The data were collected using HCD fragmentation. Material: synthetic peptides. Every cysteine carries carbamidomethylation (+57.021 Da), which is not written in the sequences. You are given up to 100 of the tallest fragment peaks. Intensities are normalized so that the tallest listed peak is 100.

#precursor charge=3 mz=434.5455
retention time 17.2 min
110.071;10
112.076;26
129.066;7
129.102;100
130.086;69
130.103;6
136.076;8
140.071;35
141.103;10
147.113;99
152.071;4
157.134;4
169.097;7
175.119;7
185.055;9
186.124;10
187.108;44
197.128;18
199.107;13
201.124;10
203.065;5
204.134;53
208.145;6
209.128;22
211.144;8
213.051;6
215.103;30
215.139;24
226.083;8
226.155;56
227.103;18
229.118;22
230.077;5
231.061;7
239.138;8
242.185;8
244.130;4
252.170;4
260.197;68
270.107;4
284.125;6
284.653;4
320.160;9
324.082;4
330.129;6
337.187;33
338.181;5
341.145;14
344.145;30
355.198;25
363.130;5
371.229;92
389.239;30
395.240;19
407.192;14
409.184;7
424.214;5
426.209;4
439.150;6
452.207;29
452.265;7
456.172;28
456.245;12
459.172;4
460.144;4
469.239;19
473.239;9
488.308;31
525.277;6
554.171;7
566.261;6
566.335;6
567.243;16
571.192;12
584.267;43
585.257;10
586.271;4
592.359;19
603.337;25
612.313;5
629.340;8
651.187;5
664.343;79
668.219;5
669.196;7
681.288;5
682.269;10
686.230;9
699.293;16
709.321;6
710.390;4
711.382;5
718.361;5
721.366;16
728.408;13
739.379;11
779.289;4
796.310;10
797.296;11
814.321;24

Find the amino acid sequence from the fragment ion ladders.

Since the precursor at m/z 434.5455 has charge 3+, its neutral mass is 1300.615 Da.

The y ions, taken from the C-terminus, build up from water plus a proton (19.018):
y1 147.113: +128.095 = K
y2 260.197: +113.084 = L/I
y3 389.239: +129.042 = E
y4 488.308: +99.069 = V
y5 603.337: +115.029 = D
y6 718.361: +115.024 = D
Remaining mass between the last y ion and MH+: 583.26 = a gap, left open

b ions, from the N-terminus, starting at a proton (1.007):
b2 226.155: +225.148 = a gap that may be K + P (this step gives no order)
b3 355.198: +129.043 = E
b4 469.239: +114.041 = N
b5 584.267: +115.028 = D
b6 699.293: +115.026 = D
b7 814.321: +115.028 = D

From these steps alone: (225.148 Da)ENDDDVELK. L = Leu or Ile.

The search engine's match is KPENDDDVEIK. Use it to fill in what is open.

KP weighs 225.148, for the gap of 225.148.
The whole peptide comes to 1300.615 Da, against 1300.615 measured.

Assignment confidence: 99%
What each peak is:
129.102: y1-18
130.086: y1-17
147.113: y1
169.097: b3-18(2+)
187.108: internal-DV-28
199.107: internal-PE-28
201.124: internal-VE-28
203.065: internal-DD-28
208.145: b2-18
209.128: b2-17
215.103: internal-DV
226.155: b2
227.103: internal-PE
229.118: internal-VE
230.077: internal-ND
231.061: internal-DD
242.185: y2-18
260.197: y2
284.125: b5-17(2+)
330.129: internal-DDV
337.187: b3-18
341.145: b6-18(2+)
344.145: internal-DVE
355.198: b3
371.229: y3-18
389.239: y3
456.172: internal-PEND
459.172: internal-DDVE
469.239: b4
488.308: y4
566.261: b5-18
567.243: b5-17
584.267: b5
603.337: y5
681.288: b6-18
682.269: b6-17
686.230: internal-PENDDD
699.293: b6
718.361: y6
796.310: b7-18
797.296: b7-17
814.321: b7